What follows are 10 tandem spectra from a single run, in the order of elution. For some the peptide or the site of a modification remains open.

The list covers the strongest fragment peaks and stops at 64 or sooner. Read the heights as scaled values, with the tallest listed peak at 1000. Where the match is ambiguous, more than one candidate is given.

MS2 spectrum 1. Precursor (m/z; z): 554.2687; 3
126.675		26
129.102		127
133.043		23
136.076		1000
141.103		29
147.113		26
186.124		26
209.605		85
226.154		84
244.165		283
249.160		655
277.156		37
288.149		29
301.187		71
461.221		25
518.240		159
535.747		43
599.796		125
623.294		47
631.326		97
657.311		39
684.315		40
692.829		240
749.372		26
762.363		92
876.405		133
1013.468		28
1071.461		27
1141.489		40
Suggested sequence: YIADKH(+57.02)NMLGGC(+57.02)PK (low, 40%); else YIADK(+57.02)HNMLGGC(+57.02)PK (very low, 30%); else none of these (very low, 30%)
The fragments leave the site open.
Fragment ions (first sequence):
mz,ion
147.113,y1
244.165,y2
461.221,y4
518.240,y5
631.326,y6
762.363,y7
876.405,y8
535.747,y9^2
599.796,y10^2
657.311,y11^2
692.829,y12^2
749.372,y13^2
277.156,b2
129.102,y1-H2O
226.154,y2-H2O
684.315,y12-NH3^2
249.160,a2
133.043,imm(C(cam))
136.076,imm(Y)

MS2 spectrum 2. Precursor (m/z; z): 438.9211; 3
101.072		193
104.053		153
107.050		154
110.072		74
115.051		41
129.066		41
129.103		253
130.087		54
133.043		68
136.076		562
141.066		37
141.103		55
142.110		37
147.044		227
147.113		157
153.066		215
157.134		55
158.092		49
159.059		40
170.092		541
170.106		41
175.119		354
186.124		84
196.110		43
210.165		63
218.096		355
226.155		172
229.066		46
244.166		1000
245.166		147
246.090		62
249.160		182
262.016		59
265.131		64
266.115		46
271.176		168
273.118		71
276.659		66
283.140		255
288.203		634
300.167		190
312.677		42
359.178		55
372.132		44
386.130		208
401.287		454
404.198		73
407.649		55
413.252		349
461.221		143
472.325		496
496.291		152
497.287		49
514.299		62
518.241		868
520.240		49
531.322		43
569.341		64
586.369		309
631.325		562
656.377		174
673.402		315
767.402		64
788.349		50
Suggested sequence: (+57.02)-NKITQSNAILR (low, 50%); else NK(+57.02)ITQSNAILR (very low, 25%); else none of these (very low, 25%)
The fragments leave the site open.
Fragment ions (first sequence):
mz,ion
175.119,y1
288.203,y2
401.287,y3
472.325,y4
586.369,y5
673.402,y6
300.167,b2
413.252,b3
514.299,b4
158.092,y1-NH3
271.176,y2-NH3
569.341,y5-NH3
656.377,y6-NH3
283.140,b2-NH3
496.291,b4-H2O
312.677,b5-H2O^2
273.118,internal SNA
101.072,imm(Q)

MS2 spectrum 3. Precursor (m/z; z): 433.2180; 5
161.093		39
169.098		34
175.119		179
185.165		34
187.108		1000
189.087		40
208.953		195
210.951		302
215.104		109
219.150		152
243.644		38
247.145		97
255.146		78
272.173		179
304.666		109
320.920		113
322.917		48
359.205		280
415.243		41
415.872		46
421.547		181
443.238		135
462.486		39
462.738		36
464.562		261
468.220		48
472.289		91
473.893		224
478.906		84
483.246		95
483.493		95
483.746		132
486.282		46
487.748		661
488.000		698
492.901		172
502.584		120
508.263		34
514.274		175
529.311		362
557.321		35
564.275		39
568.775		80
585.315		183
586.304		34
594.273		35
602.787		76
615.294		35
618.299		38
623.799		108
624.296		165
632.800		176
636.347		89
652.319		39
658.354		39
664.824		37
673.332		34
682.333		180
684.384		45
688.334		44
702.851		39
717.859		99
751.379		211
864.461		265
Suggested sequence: DVTRGQAAVQQLQAEGLSPR with a calcium ion in place of two protons (+37.947 Da); the site is not settled (high, 90%)
Fragment ions:
mz,ion
175.119,y1
272.173,y2
359.205,y3
472.289,y4
529.311,y5
568.775,y10^2
632.800,y11^2
682.333,y12^2
717.859,y13^2
215.104,b2
255.146,y2-NH3
623.799,y11-H2O^2
624.296,y11-NH3^2
673.332,y12-H2O^2
187.108,a2
443.238,internal TRGQ

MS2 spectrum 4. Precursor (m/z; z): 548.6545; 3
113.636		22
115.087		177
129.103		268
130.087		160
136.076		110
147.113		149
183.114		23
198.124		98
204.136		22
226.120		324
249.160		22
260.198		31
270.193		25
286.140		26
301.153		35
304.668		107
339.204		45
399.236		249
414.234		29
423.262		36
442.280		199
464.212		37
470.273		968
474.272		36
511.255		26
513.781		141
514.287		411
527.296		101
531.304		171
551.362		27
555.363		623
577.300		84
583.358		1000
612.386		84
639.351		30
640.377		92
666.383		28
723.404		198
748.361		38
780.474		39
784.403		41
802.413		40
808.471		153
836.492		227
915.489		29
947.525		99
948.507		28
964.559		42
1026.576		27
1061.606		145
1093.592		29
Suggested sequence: RIEAIPQID(+57.02)KYLK (moderate, 70%); else RIEAIPQIDK(+57.02)YLK (very low, 5%); else none of these (very low, 25%)
The fragments leave the site open.
Fragment ions (first sequence):
mz,ion
147.113,y1
260.198,y2
423.262,y3
551.362,y4
723.404,y5
836.492,y6
964.559,y7
1061.606,y8
531.304,y8^2
270.193,b2
399.236,b3
470.273,b4
583.358,b5
808.471,b7
1093.592,b9
129.103,y1-H2O
130.087,y1-NH3
947.525,y7-NH3
442.280,a4
555.363,a5
780.474,a7
198.124,internal PQ-CO
226.120,internal PQ
286.140,internal ID(+57.02)
301.153,internal D(+57.02)K
339.204,internal IPQ
414.234,internal ID(+57.02)K
464.212,internal D(+57.02)KY
511.255,internal PQID(+57.02)
577.300,internal ID(+57.02)KY
639.351,internal PQID(+57.02)K
802.413,internal PQID(+57.02)KY
136.076,imm(Y)

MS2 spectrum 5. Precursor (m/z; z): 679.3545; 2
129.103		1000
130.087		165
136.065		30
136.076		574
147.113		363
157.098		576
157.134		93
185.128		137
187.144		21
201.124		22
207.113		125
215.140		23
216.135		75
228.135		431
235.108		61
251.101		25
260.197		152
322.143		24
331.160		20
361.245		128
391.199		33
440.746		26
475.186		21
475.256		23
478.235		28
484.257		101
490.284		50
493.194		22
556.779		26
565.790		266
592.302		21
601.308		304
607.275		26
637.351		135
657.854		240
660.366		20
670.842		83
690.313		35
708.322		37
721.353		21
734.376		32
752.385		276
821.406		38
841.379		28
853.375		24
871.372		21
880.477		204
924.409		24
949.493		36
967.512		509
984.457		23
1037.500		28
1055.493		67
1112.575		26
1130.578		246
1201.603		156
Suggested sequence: (+43.01)-IAYSKDFETLK (high, 90%)
Mods: carbamylation on the N-terminus
Fragment ions:
mz,ion
147.113,y1
260.197,y2
361.245,y3
490.284,y4
637.351,y5
752.385,y6
880.477,y7
440.746,y7^2
967.512,y8
484.257,y8^2
1130.578,y9
565.790,y9^2
1201.603,y10
601.308,y10^2
157.098,b1
228.135,b2
391.199,b3
478.235,b4
721.353,b6
130.087,y1-NH3
734.376,y6-H2O
949.493,y8-H2O
475.256,y8-H2O^2
1112.575,y9-H2O
556.779,y9-H2O^2
592.302,y10-H2O^2
129.103,a1
670.842,precursor-NH3^2
187.144,internal TL-CO
207.113,internal AY-CO
215.140,internal TL
216.135,internal SK
235.108,internal AY
251.101,internal YS
322.143,internal AYS
331.160,internal SKD
493.194,internal DFET
136.076,imm(Y)

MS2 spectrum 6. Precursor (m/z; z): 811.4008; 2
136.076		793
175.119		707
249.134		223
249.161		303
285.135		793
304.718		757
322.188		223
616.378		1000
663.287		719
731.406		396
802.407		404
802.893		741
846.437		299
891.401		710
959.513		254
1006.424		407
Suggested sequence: FHQLDIDDLQSIR with a sodium ion in place of a proton (+21.982 Da); the site is not settled (high, 90%)
Fragment ions:
mz,ion
175.119,y1
616.378,y5
731.406,y6
846.437,y7
959.513,y8
285.135,b2
663.287,b5
891.401,b7
1006.424,b8
802.893,precursor-NH3^2

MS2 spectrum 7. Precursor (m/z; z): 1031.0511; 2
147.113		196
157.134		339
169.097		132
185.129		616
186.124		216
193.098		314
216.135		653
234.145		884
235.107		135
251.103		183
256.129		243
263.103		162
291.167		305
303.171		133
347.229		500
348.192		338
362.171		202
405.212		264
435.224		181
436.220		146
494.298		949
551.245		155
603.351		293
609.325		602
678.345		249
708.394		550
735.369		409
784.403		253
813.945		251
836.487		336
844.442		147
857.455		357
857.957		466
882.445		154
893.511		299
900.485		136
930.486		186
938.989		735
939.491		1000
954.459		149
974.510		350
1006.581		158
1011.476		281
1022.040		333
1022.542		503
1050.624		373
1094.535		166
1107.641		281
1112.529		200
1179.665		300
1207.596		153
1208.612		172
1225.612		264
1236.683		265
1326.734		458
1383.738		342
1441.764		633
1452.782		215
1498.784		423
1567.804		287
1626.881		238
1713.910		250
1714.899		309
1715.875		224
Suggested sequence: IAYSK(+57.02)DFETLKVDFLSK (low, 40%); else IAYSKD(+57.02)FETLKVDFLSK (very low, 30%); else none of these (very low, 30%)
The fragments leave the site open.
Fragment ions (first sequence):
mz,ion
147.113,y1
234.145,y2
347.229,y3
494.298,y4
609.325,y5
708.394,y6
836.487,y7
1050.624,y9
1179.665,y10
1326.734,y11
1441.764,y12
1626.881,y13
813.945,y13^2
1713.910,y14
857.455,y14^2
938.989,y15^2
974.510,y16^2
185.129,b2
348.192,b3
435.224,b4
735.369,b6
882.445,b7
1011.476,b8
1112.529,b9
1225.612,b10
1452.782,b12
1567.804,b13
784.403,b13^2
216.135,y2-H2O
930.486,y15-NH3^2
1207.596,b10-H2O
157.134,a2
1022.040,precursor-H2O^2
1022.542,precursor-NH3^2
235.107,internal AY
251.103,internal YS
263.103,internal DF
362.171,internal VDF
436.220,internal YSK(+57.02)
551.245,internal YSK(+57.02)D
857.957,y14^2 13C
939.491,y15^2 13C
1714.899,y14 13C

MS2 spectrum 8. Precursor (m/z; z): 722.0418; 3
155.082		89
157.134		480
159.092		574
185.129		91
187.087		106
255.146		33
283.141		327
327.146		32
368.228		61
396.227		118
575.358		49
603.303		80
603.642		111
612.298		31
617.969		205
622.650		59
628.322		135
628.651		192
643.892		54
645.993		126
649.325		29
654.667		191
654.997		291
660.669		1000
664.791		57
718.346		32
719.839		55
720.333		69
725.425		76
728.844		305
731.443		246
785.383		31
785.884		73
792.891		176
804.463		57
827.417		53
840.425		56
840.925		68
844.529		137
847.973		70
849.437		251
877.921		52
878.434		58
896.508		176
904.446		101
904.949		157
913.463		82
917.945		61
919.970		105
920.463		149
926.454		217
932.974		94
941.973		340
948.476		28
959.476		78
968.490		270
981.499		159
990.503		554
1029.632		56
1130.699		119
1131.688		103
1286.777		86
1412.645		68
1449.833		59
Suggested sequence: ALPGQLKPFETLLSQNQGGK and a calcium ion in place of two protons (+37.947 Da), position not fixed by the fragments (low, 40%); else none of these (low, 60%)
Fragment ions:
mz,ion
718.346,y7
728.844,y13^2
792.891,y14^2
849.437,y15^2
913.463,y16^2
941.973,y17^2
628.322,y17^3
990.503,y18^2
660.669,y18^3
185.129,b2
719.839,y13-H2O^2
720.333,y13-NH3^2
840.425,y15-H2O^2
840.925,y15-NH3^2
904.949,y16-NH3^2
932.974,y17-H2O^2
981.499,y18-H2O^2
157.134,a2
283.141,internal PGQ
396.227,internal LPGQ
628.651,y17^3 13C

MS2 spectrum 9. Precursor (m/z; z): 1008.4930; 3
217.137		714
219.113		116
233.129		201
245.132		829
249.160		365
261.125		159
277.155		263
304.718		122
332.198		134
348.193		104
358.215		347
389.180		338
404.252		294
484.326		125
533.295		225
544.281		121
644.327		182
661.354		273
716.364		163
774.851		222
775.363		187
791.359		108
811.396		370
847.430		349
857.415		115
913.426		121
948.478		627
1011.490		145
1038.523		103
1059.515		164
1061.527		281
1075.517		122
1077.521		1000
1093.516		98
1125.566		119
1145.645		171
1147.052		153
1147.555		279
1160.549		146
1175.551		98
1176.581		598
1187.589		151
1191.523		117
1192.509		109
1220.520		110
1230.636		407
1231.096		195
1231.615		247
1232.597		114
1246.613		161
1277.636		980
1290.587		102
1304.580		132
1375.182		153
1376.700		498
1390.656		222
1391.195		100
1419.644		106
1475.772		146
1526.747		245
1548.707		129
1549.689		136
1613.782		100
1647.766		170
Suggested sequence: MLLADQGQSW(+31.99)KEEVVTVETWQEGSLK (high, 85%); else none of these (very low, 15%)
Mods: dioxidation on W10
Fragment ions:
mz,ion
404.252,y4
533.295,y5
661.354,y6
847.430,y7
948.478,y8
1077.521,y9
1176.581,y10
1277.636,y11
1376.700,y12
1475.772,y13
245.132,b2
358.215,b3
544.281,b5
857.415,b8
1419.644,b12
1548.707,b13
774.851,b13^2
1647.766,b14
644.327,y6-NH3
1059.515,y9-H2O
1075.517,y18-NH3^2
217.137,a2

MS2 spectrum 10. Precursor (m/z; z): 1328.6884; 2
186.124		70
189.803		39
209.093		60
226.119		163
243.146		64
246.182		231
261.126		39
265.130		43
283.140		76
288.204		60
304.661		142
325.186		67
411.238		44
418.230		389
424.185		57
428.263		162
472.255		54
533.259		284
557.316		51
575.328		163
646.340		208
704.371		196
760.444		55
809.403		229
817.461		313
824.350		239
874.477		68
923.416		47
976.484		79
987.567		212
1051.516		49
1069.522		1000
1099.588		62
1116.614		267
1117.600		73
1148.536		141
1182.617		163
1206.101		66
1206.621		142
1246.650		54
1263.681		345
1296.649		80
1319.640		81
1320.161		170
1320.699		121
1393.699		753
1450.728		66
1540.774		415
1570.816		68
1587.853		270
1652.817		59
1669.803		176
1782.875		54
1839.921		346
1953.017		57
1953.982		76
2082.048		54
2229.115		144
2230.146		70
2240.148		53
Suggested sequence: NKK(+57.02)FELGLEFPNLPYYIDGDVK (low, 50%); else (+57.02)-NKKFELGLEFPNLPYYIDGDVK (very low, 20%); else none of these (very low, 30%)
The fragments leave the site open.
Fragment ions (first sequence):
mz,ion
246.182,y2
418.230,y4
533.259,y5
646.340,y6
809.403,y7
1069.522,y9
1182.617,y10
1296.649,y11
1393.699,y12
1540.774,y13
1669.803,y14
1782.875,y15
1839.921,y16
1953.017,y17
2082.048,y18
2229.115,y19
243.146,b2
428.263,b3
575.328,b4
704.371,b5
817.461,b6
874.477,b7
987.567,b8
1116.614,b9
1263.681,b10
1587.853,b13
1206.101,b20^2
1051.516,y9-H2O
226.119,b2-NH3
411.238,b3-NH3
557.316,b4-H2O
1099.588,b9-NH3
1246.650,b10-NH3
1570.816,b13-NH3
1320.161,precursor-NH3^2
261.126,internal PY
325.186,internal PNL
424.185,internal PYY
472.255,internal FPNL

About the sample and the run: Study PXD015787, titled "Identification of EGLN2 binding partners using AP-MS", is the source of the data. Origin (species): Homo sapiens. Sample conditions: material: cell lysate GST pull-down; extract: GST affinity purification, tryptic peptides. Protein digestion was performed with trypsin. MS instrument: Q Exactive | fragmentation: HCD.